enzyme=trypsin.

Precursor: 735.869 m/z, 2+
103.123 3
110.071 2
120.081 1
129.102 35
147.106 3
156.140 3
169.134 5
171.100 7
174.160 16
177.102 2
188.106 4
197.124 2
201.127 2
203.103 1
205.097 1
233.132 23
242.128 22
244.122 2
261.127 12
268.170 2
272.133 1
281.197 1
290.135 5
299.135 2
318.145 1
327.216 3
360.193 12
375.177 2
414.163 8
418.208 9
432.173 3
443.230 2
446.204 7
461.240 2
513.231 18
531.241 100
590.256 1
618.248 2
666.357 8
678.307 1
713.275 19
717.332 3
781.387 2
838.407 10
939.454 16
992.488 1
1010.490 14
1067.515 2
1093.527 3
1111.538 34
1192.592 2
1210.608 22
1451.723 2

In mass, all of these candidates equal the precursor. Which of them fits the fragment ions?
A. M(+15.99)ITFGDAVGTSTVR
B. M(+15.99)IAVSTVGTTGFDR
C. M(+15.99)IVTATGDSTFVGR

C
b and y ions that find a matching peak: 2 for A, 2 for B and 10 for C.

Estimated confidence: 0.99
Peak annotations:
1111.538  y11
233.132  a2
1210.608  y12
939.454  y9
1010.490  y10
360.193  b3
261.127  b2
838.407  y8
666.357  y6
1093.527  y11-H2O
1192.592  y12-H2O
781.387  y7
461.240  b4
443.230  b4-H2O
992.488  y10-H2O
120.081  imm F